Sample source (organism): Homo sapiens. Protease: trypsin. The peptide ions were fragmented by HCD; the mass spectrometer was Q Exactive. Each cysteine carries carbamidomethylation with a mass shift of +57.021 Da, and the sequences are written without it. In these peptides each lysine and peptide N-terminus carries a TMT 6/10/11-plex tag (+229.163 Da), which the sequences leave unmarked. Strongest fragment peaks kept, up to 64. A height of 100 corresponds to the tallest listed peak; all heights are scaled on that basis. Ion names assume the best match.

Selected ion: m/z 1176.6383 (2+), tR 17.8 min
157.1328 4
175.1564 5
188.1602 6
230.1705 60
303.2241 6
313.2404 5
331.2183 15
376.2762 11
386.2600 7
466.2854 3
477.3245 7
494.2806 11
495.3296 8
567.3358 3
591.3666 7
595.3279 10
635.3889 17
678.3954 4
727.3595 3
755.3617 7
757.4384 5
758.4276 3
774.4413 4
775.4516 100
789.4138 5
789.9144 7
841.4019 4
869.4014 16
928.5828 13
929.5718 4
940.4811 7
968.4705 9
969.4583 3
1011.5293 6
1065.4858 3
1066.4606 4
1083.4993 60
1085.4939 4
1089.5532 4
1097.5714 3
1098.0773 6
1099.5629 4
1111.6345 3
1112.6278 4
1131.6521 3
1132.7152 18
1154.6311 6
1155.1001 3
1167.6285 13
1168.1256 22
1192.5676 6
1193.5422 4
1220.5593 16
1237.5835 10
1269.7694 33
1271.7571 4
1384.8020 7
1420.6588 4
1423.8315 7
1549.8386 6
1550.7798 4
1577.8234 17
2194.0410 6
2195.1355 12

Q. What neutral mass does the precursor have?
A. (m/z − 1.00728) × 2 = 2351.262 Da.

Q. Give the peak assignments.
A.
  376.2762 y1
  477.3245 y2
  591.3666 y3
  678.3954 y4
  775.4516 y5
  1132.7152 y6
  1269.7694 y7
  635.3889 y7²⁺
  1384.8020 y8
  1011.5293 y13²⁺
  331.2183 b1
  494.2806 b2
  595.3279 b3
  755.3617 b4
  869.4014 b5
  968.4705 b6
  1083.4993 b7
  1220.5593 b8
  1577.8234 b9
  789.4138 b9²⁺
  757.4384 y5-H2O
  758.4276 y5-NH3
  1065.4858 b7-H2O
  303.2241 a1
  466.2854 a2
  567.3358 a3
  940.4811 a6
  1192.5676 a8
  1167.6285 prec-H2O²⁺
  1168.1256 prec-NH3²⁺
  230.1705 intact tag
  789.9144 b9²⁺ isotope

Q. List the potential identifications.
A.
1. TYTCNVDHKPSNTK (0.99)